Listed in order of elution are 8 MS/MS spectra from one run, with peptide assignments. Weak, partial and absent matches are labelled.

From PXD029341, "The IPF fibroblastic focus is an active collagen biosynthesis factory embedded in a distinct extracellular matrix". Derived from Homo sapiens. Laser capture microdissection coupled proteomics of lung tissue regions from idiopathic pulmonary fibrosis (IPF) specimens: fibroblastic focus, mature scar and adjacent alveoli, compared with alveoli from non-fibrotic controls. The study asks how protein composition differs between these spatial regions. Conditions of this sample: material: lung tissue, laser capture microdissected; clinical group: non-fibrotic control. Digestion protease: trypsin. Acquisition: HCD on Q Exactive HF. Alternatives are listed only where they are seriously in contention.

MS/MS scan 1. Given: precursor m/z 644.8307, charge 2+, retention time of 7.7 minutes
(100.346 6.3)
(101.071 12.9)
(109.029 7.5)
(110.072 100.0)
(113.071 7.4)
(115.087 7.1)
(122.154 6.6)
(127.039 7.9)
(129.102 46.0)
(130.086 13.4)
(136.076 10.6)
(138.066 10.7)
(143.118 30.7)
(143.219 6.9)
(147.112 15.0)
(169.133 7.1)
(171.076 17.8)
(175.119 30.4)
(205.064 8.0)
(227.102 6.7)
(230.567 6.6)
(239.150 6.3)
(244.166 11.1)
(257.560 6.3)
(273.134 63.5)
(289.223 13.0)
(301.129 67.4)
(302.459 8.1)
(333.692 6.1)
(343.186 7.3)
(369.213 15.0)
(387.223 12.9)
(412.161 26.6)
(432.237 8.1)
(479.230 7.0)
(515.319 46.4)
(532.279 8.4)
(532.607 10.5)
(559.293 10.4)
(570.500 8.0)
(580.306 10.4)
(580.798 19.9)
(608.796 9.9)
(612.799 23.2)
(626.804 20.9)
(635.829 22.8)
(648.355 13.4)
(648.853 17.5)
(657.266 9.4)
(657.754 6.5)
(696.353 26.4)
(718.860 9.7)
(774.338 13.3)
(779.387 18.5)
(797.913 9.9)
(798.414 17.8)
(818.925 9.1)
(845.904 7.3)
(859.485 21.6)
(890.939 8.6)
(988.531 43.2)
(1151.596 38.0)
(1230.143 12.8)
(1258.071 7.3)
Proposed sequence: HYEGSTVPEK(me)K (prob. 0.90)
Modifications: methylation on K10
Bond coverage: 6 of 10
Ions assigned: immonium H 110.072, y1-18 129.102, y1-17 130.086, immonium Y 136.076, y1 147.112, internal PE 227.102, a2 273.134, y2 289.223, b2 301.129, internal PEK(me) 369.213, b3-18 412.161, y4 515.319, precursor-18^2+ 635.829, b6-18 657.266, b7 774.338, y8 859.485, y9 988.531, y10 1151.596

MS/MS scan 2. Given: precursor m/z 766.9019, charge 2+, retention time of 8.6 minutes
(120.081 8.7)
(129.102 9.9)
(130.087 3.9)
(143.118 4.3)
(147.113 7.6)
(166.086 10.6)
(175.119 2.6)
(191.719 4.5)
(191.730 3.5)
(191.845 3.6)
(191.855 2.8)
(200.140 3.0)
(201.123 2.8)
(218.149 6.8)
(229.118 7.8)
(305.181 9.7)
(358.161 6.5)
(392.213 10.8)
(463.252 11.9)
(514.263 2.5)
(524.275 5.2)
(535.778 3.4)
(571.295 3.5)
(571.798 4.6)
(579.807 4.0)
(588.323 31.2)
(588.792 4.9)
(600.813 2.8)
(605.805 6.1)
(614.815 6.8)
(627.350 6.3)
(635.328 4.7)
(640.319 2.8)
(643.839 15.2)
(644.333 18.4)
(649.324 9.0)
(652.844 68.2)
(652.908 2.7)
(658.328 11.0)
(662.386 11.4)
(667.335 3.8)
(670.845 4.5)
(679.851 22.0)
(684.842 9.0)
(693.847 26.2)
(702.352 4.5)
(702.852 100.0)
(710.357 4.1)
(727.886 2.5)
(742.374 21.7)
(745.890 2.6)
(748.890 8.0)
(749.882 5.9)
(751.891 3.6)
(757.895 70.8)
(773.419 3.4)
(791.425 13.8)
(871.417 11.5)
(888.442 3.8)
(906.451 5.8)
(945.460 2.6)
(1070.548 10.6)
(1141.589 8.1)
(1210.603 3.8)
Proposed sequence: LDELRDEGK(me)ASSAK (prob. 0.85)
Modifications: methylation on K9
Bond coverage: 11 of 13
Ions assigned: y1-18 129.102, y1-17 130.087, y1 147.113, y2-18 200.140, a2 201.123, y2 218.149, b2 229.118, y3 305.181, b3 358.161, y4 392.213, y5 463.252, internal DELR 514.263, b9^2+ 535.778, b10^2+ 571.295, b10^2+ isotope 571.798, y11-17^2+ 579.807, y11^2+ 588.323, b11-18^2+ 605.805, b11^2+ 614.815, b5 627.350, y12-18^2+ 643.839, y12-17^2+ 644.333, b12-18^2+ 649.324, y12^2+ 652.844, b12^2+ 658.328, y7 662.386, b13-18^2+ 684.842, b13^2+ 693.847, y13^2+ 710.357, b6 742.374, precursor-18^2+ 757.895, y8-18 773.419, y8 791.425, b7 871.417, y9-18 888.442, y9 906.451, b9 1070.548, b10 1141.589, b11-18 1210.603

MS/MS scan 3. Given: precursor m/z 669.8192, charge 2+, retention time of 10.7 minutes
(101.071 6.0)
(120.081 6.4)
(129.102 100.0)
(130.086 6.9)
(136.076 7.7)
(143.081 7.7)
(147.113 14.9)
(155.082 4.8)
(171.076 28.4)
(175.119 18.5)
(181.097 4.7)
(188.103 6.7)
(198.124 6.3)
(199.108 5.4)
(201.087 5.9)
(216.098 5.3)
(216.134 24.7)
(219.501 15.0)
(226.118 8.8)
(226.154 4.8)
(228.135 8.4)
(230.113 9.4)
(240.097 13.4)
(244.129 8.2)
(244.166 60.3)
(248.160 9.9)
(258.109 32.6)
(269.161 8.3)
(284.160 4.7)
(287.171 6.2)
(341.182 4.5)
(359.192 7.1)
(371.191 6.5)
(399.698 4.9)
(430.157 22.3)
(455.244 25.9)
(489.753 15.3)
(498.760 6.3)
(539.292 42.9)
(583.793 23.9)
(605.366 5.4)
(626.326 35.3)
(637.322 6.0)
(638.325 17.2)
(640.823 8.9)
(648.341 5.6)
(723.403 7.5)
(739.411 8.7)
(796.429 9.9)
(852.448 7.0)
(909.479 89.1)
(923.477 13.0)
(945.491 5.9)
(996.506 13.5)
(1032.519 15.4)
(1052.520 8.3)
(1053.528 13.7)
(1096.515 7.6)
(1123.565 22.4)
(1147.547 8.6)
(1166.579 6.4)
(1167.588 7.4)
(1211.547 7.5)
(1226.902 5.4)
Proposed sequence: GDP(ox)GSP(ox)GISPP(ox)GPR (prob. 0.65)
Ions assigned: y1 175.119, a3 258.109, internal P(ox)GI 284.160, internal SP(ox)GI 371.191, b5 430.157, y9^2+ 455.244, y10-18^2+ 489.753, y10^2+ 498.760, y5 539.292, y12^2+ 583.793, y6 626.326, y7 739.411, y8 796.429, y9 909.479, y10 996.506, y11 1053.528, y12 1166.579, y12 isotope 1167.588

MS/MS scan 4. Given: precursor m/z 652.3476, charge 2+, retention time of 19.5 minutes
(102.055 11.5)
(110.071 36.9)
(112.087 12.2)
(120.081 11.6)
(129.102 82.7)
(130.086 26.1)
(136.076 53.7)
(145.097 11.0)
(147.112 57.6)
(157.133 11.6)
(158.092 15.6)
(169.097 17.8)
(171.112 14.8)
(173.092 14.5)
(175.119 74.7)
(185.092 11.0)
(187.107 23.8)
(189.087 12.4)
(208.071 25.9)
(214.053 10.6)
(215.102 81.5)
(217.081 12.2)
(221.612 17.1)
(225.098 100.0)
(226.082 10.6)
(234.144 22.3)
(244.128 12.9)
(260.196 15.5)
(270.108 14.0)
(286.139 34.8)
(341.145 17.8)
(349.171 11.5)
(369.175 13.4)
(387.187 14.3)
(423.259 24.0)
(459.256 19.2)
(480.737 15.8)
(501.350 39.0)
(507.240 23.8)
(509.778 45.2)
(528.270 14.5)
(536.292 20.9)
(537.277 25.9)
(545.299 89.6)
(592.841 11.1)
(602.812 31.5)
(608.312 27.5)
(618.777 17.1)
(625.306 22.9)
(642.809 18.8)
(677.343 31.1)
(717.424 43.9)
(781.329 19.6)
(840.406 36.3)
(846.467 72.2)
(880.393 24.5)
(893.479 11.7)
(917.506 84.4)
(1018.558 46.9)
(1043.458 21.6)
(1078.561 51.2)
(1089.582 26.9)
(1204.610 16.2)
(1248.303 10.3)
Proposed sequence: VDATAETDLAK(me)R (prob. 0.85)
Modifications: methylation on K11
Bond coverage: 8 of 11
Ions assigned: immonium E 102.055, immonium R-17 112.087, internal AT-28 145.097, y1-17 158.092, internal AT 173.092, y1 175.119, a2 187.107, internal TD-28 189.087, b2 215.102, internal TD 217.081, internal ATA 244.128, b3 286.139, b4-18 369.175, b4 387.187, y8^2+ 459.256, y4 501.350, y9^2+ 509.778, y10-18^2+ 536.292, y10^2+ 545.299, y11^2+ 602.812, y6 717.424, y7 846.467, y8 917.506, y9 1018.558, y10 1089.582, y11 1204.610

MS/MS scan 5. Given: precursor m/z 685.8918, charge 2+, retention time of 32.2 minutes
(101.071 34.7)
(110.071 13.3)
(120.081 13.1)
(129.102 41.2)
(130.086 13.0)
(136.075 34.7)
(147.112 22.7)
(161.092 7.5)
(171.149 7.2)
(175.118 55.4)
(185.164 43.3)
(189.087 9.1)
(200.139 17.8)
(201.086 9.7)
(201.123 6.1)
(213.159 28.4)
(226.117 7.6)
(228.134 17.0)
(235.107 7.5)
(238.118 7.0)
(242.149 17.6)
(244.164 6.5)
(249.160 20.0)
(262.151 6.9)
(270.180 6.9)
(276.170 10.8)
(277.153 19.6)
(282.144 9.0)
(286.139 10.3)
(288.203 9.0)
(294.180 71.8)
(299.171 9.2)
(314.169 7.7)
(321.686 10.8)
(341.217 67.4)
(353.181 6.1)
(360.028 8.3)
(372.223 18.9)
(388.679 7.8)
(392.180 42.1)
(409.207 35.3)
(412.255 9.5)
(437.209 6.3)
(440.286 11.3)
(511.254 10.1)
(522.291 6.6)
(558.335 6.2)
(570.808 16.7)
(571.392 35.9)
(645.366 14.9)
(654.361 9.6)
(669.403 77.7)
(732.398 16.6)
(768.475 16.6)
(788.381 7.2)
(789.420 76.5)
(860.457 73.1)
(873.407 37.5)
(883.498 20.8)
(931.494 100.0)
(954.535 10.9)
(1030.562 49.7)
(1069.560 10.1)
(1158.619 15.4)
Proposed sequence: VIQVAAGSSNLK(fo)R (prob. 0.90)
Modifications: formylation on K12
Bond coverage: 9 of 12
Ions assigned: immonium Q 101.071, y1 175.118, a2 185.164, b2 213.159, internal VAA 242.149, internal QVA 299.171, b3 341.217, internal IQVA 412.255, b4 440.286, y4 558.335, y11-18^2+ 570.808, y5 645.366, y6 732.398, y7 789.420, y8 860.457, y9 931.494, y10 1030.562, y11 1158.619

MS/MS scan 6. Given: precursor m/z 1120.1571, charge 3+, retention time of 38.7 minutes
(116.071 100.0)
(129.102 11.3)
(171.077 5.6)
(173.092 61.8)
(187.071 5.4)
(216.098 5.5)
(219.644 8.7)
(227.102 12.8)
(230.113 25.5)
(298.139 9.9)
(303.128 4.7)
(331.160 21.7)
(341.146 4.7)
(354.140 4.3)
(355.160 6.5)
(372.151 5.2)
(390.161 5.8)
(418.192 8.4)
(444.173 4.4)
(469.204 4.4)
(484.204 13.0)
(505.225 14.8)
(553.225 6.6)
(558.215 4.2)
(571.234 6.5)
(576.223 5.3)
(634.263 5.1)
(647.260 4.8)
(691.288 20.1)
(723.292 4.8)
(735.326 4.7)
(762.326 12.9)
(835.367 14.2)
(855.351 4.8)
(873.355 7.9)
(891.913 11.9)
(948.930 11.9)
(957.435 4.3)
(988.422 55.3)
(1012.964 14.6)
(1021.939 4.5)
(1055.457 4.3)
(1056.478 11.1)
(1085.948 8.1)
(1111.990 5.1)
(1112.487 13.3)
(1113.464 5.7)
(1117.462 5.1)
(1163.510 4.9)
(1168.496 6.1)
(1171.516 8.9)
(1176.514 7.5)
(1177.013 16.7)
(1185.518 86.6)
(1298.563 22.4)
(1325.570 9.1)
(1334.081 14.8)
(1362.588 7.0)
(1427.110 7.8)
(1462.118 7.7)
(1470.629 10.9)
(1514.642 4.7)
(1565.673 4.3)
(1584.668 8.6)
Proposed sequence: KAPENQEEEEERAELNQSEEPEAGESSTGGP at M+1 (prob. 0.99)
Modifications: none
Bond coverage: 18 of 30
Ions assigned: y1 116.071, y2 173.092, internal GE 187.071, internal QS 216.098, internal PE 227.102, y3 230.113, internal APE 298.139, internal STGG 303.128, y4 331.160, internal PEN 341.146, internal ENQ-18 354.140, internal PEAG 355.160, internal ENQ 372.151, y5 418.192, internal PENQ 469.204, internal PEAGE 484.204, y6 505.225, internal PEAGES 571.234, y7 634.263, y8 691.288, b12^2+ 735.326, y9 762.326, b14^2+ 835.367, y10-18 873.355, b15^2+ 891.913, b16^2+ 948.930, y11 988.422, b17^2+ 1012.964, b9 1055.457, b18^2+ 1056.478, b19-18^2+ 1111.990, b19-17^2+ 1112.487, y12 1117.462, b20-18^2+ 1176.514, b20-17^2+ 1177.013, b20^2+ 1185.518, b22^2+ 1298.563, b23-17^2+ 1325.570, b23^2+ 1334.081, b24^2+ 1362.588, b25^2+ 1427.110, b26-17^2+ 1462.118, b26^2+ 1470.629, b29-17^2+ 1584.668

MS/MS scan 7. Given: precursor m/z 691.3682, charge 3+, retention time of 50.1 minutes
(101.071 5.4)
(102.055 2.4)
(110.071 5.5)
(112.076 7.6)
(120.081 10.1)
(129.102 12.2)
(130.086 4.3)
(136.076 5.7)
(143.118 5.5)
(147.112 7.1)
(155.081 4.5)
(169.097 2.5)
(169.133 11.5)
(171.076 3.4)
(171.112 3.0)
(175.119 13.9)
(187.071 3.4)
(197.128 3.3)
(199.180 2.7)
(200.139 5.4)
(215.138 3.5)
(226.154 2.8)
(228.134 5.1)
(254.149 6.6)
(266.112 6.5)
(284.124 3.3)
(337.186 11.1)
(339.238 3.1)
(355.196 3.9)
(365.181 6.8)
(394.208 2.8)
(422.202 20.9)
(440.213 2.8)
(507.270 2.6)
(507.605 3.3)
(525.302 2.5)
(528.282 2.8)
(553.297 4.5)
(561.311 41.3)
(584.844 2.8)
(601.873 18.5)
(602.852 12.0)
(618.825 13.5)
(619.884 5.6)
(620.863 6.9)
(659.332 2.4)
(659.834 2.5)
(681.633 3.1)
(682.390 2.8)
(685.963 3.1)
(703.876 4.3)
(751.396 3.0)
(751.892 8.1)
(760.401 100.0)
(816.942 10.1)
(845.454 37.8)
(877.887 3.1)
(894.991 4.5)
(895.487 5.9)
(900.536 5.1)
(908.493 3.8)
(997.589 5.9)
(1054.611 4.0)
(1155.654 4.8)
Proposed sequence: EGPVGLP(ox)GIDGRP(ox)GPIGPAGAR (prob. 0.65); else EGPVGLP(ox)GIDGRPGP(ox)IGPAGAR (prob. 0.10)
Ions assigned (first sequence): a1 102.055, internal GL-28 143.118, internal GP 155.081, internal PA 169.097, internal PV-28 169.133, internal P(ox)G 171.076, internal GL 171.112, y1 175.119, b2 187.071, internal PV 197.128, internal GPV 254.149, b3-18 266.112, b3 284.124, b4-18 365.181, b5-18 422.202, b5 440.213, a6 525.302, y6 528.282, b6 553.297, y12^2+ 561.311, y13^2+ 618.825, y15^2+ 703.876, y16-18^2+ 751.396, y16-17^2+ 751.892, y16^2+ 760.401, y17^2+ 816.942, y18^2+ 845.454, y19^2+ 894.991, y19^2+ isotope 895.487, y10 908.493

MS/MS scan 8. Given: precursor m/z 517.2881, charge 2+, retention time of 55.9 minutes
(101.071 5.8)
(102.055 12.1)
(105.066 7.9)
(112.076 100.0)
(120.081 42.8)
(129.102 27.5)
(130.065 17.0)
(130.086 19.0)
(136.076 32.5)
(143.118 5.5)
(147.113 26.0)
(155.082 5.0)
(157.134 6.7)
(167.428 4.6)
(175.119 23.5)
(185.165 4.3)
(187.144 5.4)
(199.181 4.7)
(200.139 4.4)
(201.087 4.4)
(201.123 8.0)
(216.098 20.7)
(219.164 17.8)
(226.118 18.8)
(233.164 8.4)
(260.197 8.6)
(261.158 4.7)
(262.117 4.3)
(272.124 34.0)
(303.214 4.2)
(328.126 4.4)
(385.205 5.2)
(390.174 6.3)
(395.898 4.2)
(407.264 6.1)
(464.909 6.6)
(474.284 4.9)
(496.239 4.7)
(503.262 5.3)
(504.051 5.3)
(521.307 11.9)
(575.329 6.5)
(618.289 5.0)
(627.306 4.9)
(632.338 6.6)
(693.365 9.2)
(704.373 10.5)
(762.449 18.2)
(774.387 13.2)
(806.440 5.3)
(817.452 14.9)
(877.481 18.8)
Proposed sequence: K(fo)DLQNFLK (prob. 0.55); else (fo)-KDLQNFLK (prob. 0.35)
Ions assigned (first sequence): immonium Q 101.071, immonium F 120.081, a1 129.102, y1-17 130.086, y1 147.113, y2 260.197, y4^2+ 261.158, b2 272.124, b3 385.205, internal QNF 390.174, y3 407.264, b4-17 496.239, internal LQNF 503.262, y4 521.307, b5 627.306, y5-17 632.338, y6 762.449, b6 774.387, y7 877.481